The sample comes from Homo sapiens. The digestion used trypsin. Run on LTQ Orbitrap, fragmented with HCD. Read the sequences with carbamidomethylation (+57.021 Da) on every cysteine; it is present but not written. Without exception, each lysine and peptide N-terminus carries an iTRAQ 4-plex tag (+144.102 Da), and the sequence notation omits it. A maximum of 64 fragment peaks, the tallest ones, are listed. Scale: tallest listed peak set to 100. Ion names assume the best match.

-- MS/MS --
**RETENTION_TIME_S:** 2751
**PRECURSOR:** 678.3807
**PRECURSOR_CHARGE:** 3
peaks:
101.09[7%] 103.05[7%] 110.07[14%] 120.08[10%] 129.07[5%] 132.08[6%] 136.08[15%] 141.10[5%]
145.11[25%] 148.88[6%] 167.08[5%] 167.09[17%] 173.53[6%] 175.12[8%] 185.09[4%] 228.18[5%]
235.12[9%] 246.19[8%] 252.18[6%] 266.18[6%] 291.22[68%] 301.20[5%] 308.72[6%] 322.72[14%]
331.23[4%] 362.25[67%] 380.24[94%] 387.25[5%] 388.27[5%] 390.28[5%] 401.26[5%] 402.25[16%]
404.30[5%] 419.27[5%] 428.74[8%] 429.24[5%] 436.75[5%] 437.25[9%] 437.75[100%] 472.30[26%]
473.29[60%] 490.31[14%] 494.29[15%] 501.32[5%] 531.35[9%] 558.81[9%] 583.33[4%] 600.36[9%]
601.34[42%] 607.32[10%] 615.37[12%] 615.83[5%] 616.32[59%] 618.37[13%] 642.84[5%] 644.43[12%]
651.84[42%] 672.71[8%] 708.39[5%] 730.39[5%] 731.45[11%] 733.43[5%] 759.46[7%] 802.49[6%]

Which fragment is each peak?
145.11 [intact tag], 266.18 [b2 2+], 291.22 [y1], 322.72 [b3 2+], 362.25 [y2], 380.24 [b4 2+], 428.74 [b5-H2O 2+], 429.24 [b5-NH3 2+], 437.75 [b5 2+], 472.30 [y3-H2O], 473.29 [y3-NH3], 490.31 [y3], 494.29 [b6 2+], 501.32 [int(KLN[Deamidated])], 531.35 [b2], 558.81 [b7 2+], 600.36 [y4-H2O], 601.34 [y4-NH3], 607.32 [b8-H2O 2+], 616.32 [b8 2+], 618.37 [y4], 642.84 [b9-H2O 2+], 644.43 [b3], 651.84 [b9 2+], 672.71 [prec-NH3 3+], 708.39 [b10 2+], 731.45 [y5], 759.46 [b4], 802.49 [y6]

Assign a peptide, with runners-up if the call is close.
NKLN[Deamidated]DLEDALQQAK
Confidence: 99%

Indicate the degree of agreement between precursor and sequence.
The expected m/z is 678.3795, making the error +1.8 ppm.